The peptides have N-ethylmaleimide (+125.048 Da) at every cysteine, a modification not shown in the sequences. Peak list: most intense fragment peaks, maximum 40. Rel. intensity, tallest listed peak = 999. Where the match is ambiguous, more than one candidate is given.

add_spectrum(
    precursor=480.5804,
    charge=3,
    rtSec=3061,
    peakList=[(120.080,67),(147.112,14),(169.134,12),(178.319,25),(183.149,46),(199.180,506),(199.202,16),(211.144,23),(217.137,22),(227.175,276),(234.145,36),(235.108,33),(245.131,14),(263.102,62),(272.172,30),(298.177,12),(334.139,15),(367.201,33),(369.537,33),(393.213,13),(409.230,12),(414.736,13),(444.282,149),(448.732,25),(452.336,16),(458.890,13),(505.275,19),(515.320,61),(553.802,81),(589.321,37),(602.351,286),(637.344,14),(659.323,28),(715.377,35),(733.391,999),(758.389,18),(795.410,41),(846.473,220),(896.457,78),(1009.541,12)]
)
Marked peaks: 120.080 [F immonium], 235.108 [a2], 263.102 [b2], 272.172 [y2], 334.139 [b3], 369.537 [y10^3], 393.213 [y11^3], 409.230 [y3], 448.732 [y8^2], 505.275 [y9^2], 553.802 [y10^2], 589.321 [y11^2], 637.344 [y5], 795.410 [y7], 896.457 [y8], 1009.541 [y9]
Rank 1: FDAPITSADLHPR
Assignment confidence: 99%
Elemental formula: C64H98N18O20
Error: -0.8 ppm
Matched intensity: 17%
Bond coverage: 8 of 12
Neutral mass: 1438.719 Da
Residues the ladder does not order: F1-D2, S7-A8, D9-L10, P12-R13

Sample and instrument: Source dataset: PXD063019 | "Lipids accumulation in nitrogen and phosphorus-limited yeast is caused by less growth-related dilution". Species listed for the study: Yarrowia lipolytica and Rhodotorula toruloides. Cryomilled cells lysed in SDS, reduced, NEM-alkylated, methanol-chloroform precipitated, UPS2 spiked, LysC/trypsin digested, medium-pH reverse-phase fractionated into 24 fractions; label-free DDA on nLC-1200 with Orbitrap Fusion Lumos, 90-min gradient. Protease used: trypsin. Fragmentation = HCD.